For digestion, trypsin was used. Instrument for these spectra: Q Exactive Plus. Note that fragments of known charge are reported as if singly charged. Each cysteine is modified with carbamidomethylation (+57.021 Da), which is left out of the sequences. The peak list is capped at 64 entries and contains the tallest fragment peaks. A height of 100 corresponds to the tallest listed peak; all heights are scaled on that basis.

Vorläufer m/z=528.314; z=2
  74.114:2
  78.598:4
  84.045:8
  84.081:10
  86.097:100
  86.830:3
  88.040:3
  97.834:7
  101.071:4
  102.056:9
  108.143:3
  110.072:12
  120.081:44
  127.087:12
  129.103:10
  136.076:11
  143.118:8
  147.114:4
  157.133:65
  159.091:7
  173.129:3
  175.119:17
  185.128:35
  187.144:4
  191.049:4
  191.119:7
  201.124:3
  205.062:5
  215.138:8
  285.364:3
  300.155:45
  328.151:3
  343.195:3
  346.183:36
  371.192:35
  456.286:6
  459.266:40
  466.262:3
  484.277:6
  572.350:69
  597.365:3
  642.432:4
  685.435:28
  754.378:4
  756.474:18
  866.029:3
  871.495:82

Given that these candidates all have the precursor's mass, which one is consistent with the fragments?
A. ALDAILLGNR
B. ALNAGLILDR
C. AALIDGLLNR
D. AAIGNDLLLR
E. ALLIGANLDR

Option A, ALDAILLGNR.

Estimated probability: 99%
Peaks accounted for:
immonium L/I: 86.10
immonium D: 88.04
a(2)+: 157.13
y(1)+: 175.12
b(2)+: 185.13
b(3)+: 300.16
a(4)+: 343.20
y(3)+: 346.18
b(4)+: 371.19
y(4)+: 459.27
b(5)-H2O+: 466.26
b(5)+: 484.28
y(5)+: 572.35
b(6)+: 597.37
y(6)+: 685.44
y(7)+: 756.47
y(8)+: 871.50